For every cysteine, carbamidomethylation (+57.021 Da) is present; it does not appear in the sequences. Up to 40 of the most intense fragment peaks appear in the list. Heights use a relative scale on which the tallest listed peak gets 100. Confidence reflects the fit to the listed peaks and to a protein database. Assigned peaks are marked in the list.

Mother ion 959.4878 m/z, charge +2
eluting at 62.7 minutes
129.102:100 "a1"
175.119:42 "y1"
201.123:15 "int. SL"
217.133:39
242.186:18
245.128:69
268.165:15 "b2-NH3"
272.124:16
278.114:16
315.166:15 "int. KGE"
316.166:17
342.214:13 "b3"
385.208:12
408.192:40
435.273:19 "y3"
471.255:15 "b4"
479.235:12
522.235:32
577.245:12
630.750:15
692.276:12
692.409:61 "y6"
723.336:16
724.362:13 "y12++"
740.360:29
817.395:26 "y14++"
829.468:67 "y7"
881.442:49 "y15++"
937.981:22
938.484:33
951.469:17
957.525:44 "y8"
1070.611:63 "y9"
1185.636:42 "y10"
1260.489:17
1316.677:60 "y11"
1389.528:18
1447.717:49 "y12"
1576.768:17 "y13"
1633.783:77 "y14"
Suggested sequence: (carb)-LKGEMMDLQHGSLFLR
Est. probability: 0.99
Cleavages seen: 12 of 15
Protein match: L-lactate dehydrogenase A chain (LDHA, P00338)
Organism: Homo sapiens
Neutral mass: 1916.961 Da

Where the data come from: Biological source: Homo sapiens. Conditions of this sample: clinical group: histologically normal; time: adult; material: monocytes; extract: basic reversed-phase peptide fractionation; method: basic reversed-phase fractionation, LTQ Orbitrap Elite; fraction: 16. Enzyme used for proteolysis: trypsin. Note that fragmentation was by HCD.